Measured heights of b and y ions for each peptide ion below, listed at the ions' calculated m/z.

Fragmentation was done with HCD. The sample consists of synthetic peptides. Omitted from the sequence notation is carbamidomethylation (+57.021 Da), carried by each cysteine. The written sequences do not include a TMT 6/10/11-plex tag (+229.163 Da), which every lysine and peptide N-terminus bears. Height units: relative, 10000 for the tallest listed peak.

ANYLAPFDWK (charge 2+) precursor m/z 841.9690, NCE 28
376.276 , 1428 y1
562.355 , 10000 y2
578.314 , 1428 b3
691.398 , 4285 b4
762.435 , 7144 b5
921.503 , 5713 y5
992.540 , 1428 y6
1121.583 , 4285 b8

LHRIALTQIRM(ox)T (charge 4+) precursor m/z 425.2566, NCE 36
120.066 , 500 y1
212.810 , 500 b3^3
240.660 , 100 b2^2
250.504 , 500 b4^3
267.101 , 100 y2
274.183 , 1300 b5^3
318.711 , 3799 b3^2
343.254 , 600 b1
345.561 , 400 b7^3
375.253 , 2300 b4^2
410.771 , 10000 b5^2
423.202 , 2300 y3
425.941 , 900 b9^3
467.313 , 4900 b6^2
477.975 , 900 b10^3
480.313 , 300 b2
517.837 , 2100 b7^2
536.286 , 2200 y4
581.867 , 1400 b8^2
638.409 , 300 b9^2
664.345 , 600 y5
820.535 , 200 b5

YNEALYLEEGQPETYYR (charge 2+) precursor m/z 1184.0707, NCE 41
175.119 , 4199 y1
338.182 , 1200 y2
393.234 , 3999 b1
501.246 , 1000 y3
507.276 , 3000 b2
602.293 , 3000 y4
636.319 , 8799 b3
707.356 , 10000 b4
820.440 , 6201 b5
828.389 , 2700 y6
983.504 , 3601 b6
1013.469 , 2500 y8
1096.588 , 800 b7
1142.511 , 1000 y9
1271.554 , 700 y10

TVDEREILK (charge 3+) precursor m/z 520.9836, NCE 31
331.218 , 100 b1
376.276 , 600 y1
415.732 , 400 b5^2
430.286 , 100 b2
444.297 , 900 y5^2
480.253 , 200 b6^2
489.360 , 500 y2
508.819 , 10000 y6^2
545.313 , 4500 b3
602.444 , 200 y3
674.356 , 100 b4
731.486 , 200 y4

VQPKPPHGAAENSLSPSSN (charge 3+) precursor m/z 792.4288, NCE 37
133.061 , 2200 y1
220.093 , 4199 y2
307.125 , 2100 y3
329.239 , 3101 b1
404.178 , 10000 y4
456.308 , 3799 b4^2
457.297 , 4600 b2
491.210 , 2100 y5
504.834 , 900 b5^2
621.890 , 3601 b7^2
650.401 , 2900 b8^2
685.919 , 3899 b9^2
721.438 , 3501 b10^2
785.959 , 3799 b11^2
842.980 , 5400 b12^2
886.496 , 5698 b13^2
911.608 , 3899 b4
943.038 , 3101 b14^2
986.554 , 3301 b15^2

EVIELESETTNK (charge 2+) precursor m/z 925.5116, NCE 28
359.213 , 7798 b1
376.276 , 3999 y1
458.281 , 9902 b2
490.319 , 2900 y2
571.365 , 9600 b3
591.366 , 3101 y3
692.414 , 5498 y4
700.408 , 9702 b4
813.492 , 6602 b5
821.457 , 2700 y5
908.489 , 10000 y6
942.535 , 9102 b6
1029.567 , 1500 b7
1037.531 , 5698 y7
1150.615 , 6001 y8
1158.609 , 2700 b8
1259.657 , 1400 b9
1279.658 , 8101 y9
1360.704 , 1000 b10
1392.742 , 5000 y10
1491.810 , 3101 y11

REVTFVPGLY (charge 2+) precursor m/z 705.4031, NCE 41
182.081 , 3301 y1
295.165 , 2300 y2
352.187 , 400 y3
386.271 , 1801 b1
431.753 , 5098 b5^2
449.239 , 2100 y4
481.287 , 2900 b6^2
515.314 , 900 b2
529.813 , 900 b7^2
558.324 , 1899 b8^2
614.382 , 800 b3
715.430 , 3401 b4
862.498 , 10000 b5
961.567 , 3799 b6
1058.620 , 300 b7
1115.641 , 2300 b8

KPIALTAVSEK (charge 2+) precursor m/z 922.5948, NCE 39
376.276 , 5000 y1
505.318 , 1700 y2
541.871 , 500 b6^2
587.428 , 10000 b1
592.350 , 3301 y3
684.481 , 500 b2
691.419 , 1500 y4
762.456 , 1500 y5
797.565 , 1100 b3
863.504 , 1600 y6
868.602 , 1200 b4
976.588 , 800 y7
981.686 , 1000 b5
1047.625 , 1100 y8
1082.734 , 400 b6
1153.771 , 1000 b7
1252.839 , 600 b8
1257.762 , 4399 y10
1339.871 , 700 b9

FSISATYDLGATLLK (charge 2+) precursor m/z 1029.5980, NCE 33
376.276 , 10000 y1
377.239 , 2500 b1
464.271 , 3000 b2
489.360 , 4700 y2
577.355 , 2900 b3
664.387 , 2800 b4
735.424 , 1899 b5
831.550 , 5601 y6
836.472 , 2400 b6
944.634 , 5200 y7
1059.661 , 1899 y8
1114.562 , 8599 b8
1222.724 , 2300 y9
1227.646 , 2100 b9
1323.772 , 1899 y10
1481.841 , 2300 y12

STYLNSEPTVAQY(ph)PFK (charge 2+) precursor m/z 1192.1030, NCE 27
317.202 , 1300 b1
376.276 , 5098 y1
418.250 , 1600 b2
523.344 , 200 y2
581.313 , 2800 b3
620.397 , 10000 y3
694.397 , 3301 b4
808.440 , 2800 b5
863.427 , 2000 y4
895.472 , 2000 b6
991.485 , 500 y5
1024.515 , 9102 b7
1062.522 , 4199 y6
1121.568 , 600 b8
1222.615 , 700 b9
1321.684 , 2000 b10
1359.691 , 4099 y9
1392.721 , 700 b11
1520.779 , 600 b12
1575.766 , 600 y11
1763.809 , 400 b13

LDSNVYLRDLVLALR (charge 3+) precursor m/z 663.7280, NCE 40
175.119 , 10000 y1
288.203 , 1000 y2
343.254 , 1000 b1
359.240 , 900 y3
458.281 , 3601 b2
472.324 , 1700 y4
545.313 , 1400 b3
571.393 , 1600 y5
595.840 , 800 b8^2
653.354 , 4500 b9^2
659.356 , 7300 b4
665.914 , 600 y11^2
684.477 , 3701 y6
709.896 , 3401 b10^2
758.425 , 4900 b5
759.430 , 6499 b11^2
766.451 , 4800 y13^2
799.504 , 3501 y7
815.972 , 3701 b12^2
823.965 , 1000 y14^2
851.490 , 3101 b13^2
908.033 , 1600 b14^2
921.488 , 1899 b6
1034.572 , 400 b7

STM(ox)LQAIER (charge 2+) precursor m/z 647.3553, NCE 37
175.119 , 10000 y1
304.162 , 1059 y2
317.202 , 1882 b1
417.246 , 588 y3
418.250 , 1765 b2
488.283 , 1177 y4
565.285 , 2354 b3
616.341 , 1530 y5
678.369 , 1530 b4
729.425 , 1882 y6
806.428 , 1530 b5
877.465 , 1647 b6
990.549 , 471 b7

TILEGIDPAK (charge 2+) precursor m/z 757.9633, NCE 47
331.218 , 10000 b1
376.276 , 4700 y1
444.302 , 4600 b2
447.313 , 1300 y2
544.366 , 5200 y3
557.386 , 1801 b3
659.393 , 200 y4
686.429 , 1100 b4
743.450 , 1100 b5
829.498 , 100 y6
856.534 , 100 b6
971.561 , 400 b7

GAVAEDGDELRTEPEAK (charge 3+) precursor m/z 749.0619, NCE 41
287.192 , 2300 b1
337.208 , 1100 y4^2
358.229 , 4900 b2
376.276 , 3401 y1
447.313 , 4600 y2
457.297 , 5098 b3
528.334 , 3601 b4
530.303 , 300 y7^2
576.355 , 1200 y3
586.845 , 5200 y8^2
651.367 , 5698 y9^2
657.377 , 2900 b5
671.844 , 900 b11^2
673.408 , 10000 y4
708.880 , 300 y10^2
722.367 , 300 b12^2
737.391 , 7500 y11^2
772.404 , 5801 b6
786.889 , 1500 b13^2
794.904 , 1100 y12^2
802.451 , 1300 y5
829.425 , 700 b7
859.426 , 900 y13^2
894.944 , 1500 y14^2
899.936 , 1000 b15^2
903.498 , 1700 y6
944.452 , 7998 b8
979.997 , 400 y16^2
1073.495 , 3401 b9
1186.579 , 300 b10